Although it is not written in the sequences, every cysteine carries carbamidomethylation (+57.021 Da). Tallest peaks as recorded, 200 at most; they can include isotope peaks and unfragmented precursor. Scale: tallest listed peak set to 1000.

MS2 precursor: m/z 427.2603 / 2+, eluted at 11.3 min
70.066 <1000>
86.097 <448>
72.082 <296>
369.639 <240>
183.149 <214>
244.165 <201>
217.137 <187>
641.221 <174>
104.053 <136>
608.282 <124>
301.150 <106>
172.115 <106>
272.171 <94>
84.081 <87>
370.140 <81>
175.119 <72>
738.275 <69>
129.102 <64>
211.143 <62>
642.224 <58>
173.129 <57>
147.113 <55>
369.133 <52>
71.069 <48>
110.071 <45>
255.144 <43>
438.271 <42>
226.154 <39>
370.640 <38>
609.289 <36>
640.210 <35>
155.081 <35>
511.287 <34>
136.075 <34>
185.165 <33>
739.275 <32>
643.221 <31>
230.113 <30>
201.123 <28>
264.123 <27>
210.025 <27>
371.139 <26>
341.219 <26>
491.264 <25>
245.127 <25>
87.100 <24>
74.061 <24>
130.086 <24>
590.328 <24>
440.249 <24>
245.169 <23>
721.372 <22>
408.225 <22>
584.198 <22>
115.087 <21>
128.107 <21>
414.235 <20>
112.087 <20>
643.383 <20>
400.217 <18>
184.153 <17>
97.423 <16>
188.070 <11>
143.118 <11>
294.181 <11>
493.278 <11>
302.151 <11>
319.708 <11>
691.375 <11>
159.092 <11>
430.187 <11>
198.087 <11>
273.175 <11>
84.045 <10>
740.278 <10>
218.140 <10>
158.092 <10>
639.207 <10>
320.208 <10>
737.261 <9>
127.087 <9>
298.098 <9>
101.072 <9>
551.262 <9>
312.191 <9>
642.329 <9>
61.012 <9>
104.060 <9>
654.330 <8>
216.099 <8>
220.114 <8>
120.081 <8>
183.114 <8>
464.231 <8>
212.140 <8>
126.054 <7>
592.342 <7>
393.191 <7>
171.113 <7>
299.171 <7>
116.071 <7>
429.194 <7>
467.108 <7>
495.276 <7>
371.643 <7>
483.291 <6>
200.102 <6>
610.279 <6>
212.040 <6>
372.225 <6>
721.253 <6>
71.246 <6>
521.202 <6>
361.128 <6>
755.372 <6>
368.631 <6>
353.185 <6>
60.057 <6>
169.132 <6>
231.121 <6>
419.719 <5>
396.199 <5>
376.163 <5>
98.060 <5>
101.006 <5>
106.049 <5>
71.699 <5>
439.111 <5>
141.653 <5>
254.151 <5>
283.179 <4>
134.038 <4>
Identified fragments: 147.113 = y1 +K; 244.165 = y2 +P; 643.383 = y6; 211.143 = b2 +PL; 312.191 = b3 +T; 440.249 = b4 +Q; 511.287 = b5 +A; 129.102 = y1-H2O; 130.086 = y1-NH3; 226.154 = y2-H2O; 294.181 = b3-H2O; 493.278 = b5-H2O; 592.342 = b6-H2O; 183.149 = a2; 483.291 = a5; 143.118 = AV-CO internal; 171.113 = AV internal; 200.102 = QA internal; 230.113 = TQ internal; 299.171 = QAV internal; 301.150 = TQA internal; 400.217 = TQAV internal; 414.235 = LTQA internal; 70.066 = imm P; 72.082 = imm V; 74.061 = imm T; 84.045 = imm Q-NH3; 84.081 = imm K-NH3; 86.097 = imm L/I; 101.072 = imm Q; 71.069 = imm P isotope; 87.100 = imm L/I isotope; 184.153 = a2 isotope; 245.169 = y2 isotope; 302.151 = TQA internal isotope
First choice: PLTQAVPK [fair]
Measured neutral mass: 852.506 Da

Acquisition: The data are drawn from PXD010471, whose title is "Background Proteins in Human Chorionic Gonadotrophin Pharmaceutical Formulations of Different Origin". Sample organism: Homo sapiens. Proteins were digested with trypsin. Measured on Q Exactive (HCD).